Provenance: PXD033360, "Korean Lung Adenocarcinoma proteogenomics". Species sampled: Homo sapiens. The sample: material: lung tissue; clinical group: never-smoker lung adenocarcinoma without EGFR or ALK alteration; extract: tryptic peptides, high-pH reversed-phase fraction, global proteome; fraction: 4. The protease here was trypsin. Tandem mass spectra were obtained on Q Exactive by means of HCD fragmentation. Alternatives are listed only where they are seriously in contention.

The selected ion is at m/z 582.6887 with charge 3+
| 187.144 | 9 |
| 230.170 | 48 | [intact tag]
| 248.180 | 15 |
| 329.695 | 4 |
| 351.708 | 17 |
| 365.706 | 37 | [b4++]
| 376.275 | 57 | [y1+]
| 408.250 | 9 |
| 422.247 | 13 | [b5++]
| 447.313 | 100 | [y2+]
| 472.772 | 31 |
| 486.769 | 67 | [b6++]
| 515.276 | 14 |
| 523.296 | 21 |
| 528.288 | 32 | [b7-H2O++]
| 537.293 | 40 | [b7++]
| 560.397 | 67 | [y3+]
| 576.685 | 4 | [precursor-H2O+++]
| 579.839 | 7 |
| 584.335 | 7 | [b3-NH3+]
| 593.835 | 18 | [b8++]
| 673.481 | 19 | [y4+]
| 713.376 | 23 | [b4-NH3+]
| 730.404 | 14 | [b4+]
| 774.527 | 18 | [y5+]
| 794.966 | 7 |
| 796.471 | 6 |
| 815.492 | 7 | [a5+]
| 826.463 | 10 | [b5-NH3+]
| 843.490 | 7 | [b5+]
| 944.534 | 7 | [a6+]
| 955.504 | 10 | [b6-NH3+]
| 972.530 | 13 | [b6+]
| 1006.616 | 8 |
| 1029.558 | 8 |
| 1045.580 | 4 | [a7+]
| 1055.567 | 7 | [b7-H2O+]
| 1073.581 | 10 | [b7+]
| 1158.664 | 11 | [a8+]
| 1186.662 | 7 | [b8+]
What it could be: {"(tmt)-RNTELETLLAK(tmt)": 0.99}
PTMs: a TMT 6/10/11-plex tag on the N-terminus and a TMT 6/10/11-plex tag on K11
Error: -0.6 ppm
Intensity explained: 81%
Cleavages seen: 7 of 10
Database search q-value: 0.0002
Protein: E3 ubiquitin-protein ligase Midline-1 (MID1, O15344)
Protein positions: 233-243
Taxon: Homo sapiens
Neutral mass: 1745.044 Da
Residues the ladder does not order: R1-E4